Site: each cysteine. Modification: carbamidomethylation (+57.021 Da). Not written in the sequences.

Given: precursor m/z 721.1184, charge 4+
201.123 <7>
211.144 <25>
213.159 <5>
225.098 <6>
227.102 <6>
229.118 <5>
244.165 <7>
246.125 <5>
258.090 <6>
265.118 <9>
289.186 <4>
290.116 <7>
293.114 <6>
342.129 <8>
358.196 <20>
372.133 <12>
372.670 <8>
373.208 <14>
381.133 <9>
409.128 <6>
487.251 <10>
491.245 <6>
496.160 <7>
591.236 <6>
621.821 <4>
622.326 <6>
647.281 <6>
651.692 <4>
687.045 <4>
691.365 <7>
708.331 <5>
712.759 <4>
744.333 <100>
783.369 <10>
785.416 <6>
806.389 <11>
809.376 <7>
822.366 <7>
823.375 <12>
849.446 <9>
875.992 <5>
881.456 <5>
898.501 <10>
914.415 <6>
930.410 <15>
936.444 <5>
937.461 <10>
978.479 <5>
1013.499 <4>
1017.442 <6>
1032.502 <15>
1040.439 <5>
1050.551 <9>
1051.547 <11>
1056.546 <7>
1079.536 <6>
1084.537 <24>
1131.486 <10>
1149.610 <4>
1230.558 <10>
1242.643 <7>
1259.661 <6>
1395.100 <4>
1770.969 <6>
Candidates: no confident match

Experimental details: Species sampled: Dicentrarchus labrax. Liver protein extracted in urea/thiourea/CHAPS, 2-D cleanup, SP3 preparation, Trypsin/LysC digestion; nanoLC on 50 cm C18 EASY-Spray column coupled to Q Exactive, positive DDA top-10 HCD; TOP3 precursor-intensity label-free quantification. Experimental condition: material: liver; time: 85 days of feeding. Digestion of the proteins employed trypsin. Measurements were performed with Q Exactive as the instrument.